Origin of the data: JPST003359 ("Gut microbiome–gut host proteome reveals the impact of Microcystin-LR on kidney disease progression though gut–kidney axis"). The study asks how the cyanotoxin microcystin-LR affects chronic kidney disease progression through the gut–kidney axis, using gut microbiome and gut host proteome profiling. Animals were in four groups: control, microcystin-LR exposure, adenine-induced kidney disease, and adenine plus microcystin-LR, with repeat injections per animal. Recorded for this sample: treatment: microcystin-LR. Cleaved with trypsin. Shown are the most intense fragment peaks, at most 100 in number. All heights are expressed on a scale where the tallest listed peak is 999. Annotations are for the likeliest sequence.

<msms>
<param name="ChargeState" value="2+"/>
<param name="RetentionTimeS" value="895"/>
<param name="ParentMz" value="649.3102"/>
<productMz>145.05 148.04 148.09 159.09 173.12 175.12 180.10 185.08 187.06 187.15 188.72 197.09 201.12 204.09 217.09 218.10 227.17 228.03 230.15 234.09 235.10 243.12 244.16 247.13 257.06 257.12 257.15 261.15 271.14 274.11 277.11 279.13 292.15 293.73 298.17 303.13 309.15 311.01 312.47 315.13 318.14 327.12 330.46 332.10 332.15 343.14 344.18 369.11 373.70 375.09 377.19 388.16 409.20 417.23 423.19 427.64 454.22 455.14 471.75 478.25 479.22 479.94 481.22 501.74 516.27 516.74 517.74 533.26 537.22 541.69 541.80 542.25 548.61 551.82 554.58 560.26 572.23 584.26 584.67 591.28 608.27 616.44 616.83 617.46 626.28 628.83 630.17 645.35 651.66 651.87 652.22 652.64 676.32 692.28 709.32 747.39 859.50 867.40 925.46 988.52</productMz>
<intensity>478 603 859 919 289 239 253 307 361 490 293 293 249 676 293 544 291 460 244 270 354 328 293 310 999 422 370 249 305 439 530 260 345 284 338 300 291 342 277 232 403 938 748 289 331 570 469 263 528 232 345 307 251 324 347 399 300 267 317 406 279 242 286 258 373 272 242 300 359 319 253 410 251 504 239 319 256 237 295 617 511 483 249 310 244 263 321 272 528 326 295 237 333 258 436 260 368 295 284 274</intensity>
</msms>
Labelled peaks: 423.19 = y3 +EM[+15.9949]K; 591.28 = y5 +PA; 867.40 = y7 +FE; 318.14 = b3 +LM[+15.9949]G; 584.26 = y10-NH3 2+
Possible sequences:
* LM[+15.9949]GLFEPAEM[+15.9949]K	0.80